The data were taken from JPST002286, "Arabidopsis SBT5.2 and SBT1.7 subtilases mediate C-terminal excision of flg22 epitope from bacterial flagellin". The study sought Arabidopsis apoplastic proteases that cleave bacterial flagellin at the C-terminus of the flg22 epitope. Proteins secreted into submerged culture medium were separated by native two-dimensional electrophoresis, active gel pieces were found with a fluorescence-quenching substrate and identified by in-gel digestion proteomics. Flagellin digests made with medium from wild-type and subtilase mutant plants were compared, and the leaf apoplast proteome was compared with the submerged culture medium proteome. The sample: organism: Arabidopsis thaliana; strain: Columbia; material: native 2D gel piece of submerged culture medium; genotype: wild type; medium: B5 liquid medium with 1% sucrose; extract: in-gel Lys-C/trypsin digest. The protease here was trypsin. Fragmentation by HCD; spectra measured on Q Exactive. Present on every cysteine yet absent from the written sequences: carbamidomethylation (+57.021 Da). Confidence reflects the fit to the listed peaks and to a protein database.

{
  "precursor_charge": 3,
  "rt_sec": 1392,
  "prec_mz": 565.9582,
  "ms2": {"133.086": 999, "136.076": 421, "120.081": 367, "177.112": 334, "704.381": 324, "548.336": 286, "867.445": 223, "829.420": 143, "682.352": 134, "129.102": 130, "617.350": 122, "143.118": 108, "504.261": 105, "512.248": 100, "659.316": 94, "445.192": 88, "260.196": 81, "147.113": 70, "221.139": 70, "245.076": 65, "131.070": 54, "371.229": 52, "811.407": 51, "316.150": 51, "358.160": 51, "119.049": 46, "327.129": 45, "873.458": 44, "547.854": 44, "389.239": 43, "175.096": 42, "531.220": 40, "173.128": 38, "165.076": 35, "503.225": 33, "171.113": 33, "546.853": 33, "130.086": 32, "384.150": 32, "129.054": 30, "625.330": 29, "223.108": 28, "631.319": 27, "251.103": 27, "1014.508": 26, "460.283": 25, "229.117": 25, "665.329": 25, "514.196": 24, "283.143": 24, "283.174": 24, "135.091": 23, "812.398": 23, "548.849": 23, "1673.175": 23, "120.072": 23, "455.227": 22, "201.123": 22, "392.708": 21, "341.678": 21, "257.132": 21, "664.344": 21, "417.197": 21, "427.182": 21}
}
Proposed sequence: GIKPNDGFYSLDEIK (firm)
Mods: none
Elemental formula: C77H118N18O25
Theoretical neutral mass: 1694.8516 Da
Intensity explained: 55%
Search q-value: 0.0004
Stretches of unproven order: G1-I2, K3-D6
Fragment matches:
120.081,imm(F)
129.102,y1-H2O
130.086,y1-NH3
136.076,imm(Y)
143.118,a2
147.113,y1
171.113,b2
173.128,int(SL-CO)
201.123,int(SL)
223.108,int(YS-CO)
229.117,int(LD)
245.076,int(DE)
251.103,int(YS)
260.196,y2
316.150,int(SLD)
327.129,int(PND)
341.678,b7++
358.160,int(LDE)
371.229,y3-H2O
384.150,int(PNDG)
389.239,y3
445.192,int(SLDE)
455.227,int(KPND)
504.261,y4
531.220,int(PNDGF)
617.350,y5
625.330,b6
664.344,b7-H2O
665.329,b7-NH3
682.352,b7
704.381,y6
811.407,b8-H2O
812.398,b8-NH3
829.420,b8
867.445,y7
1014.508,y8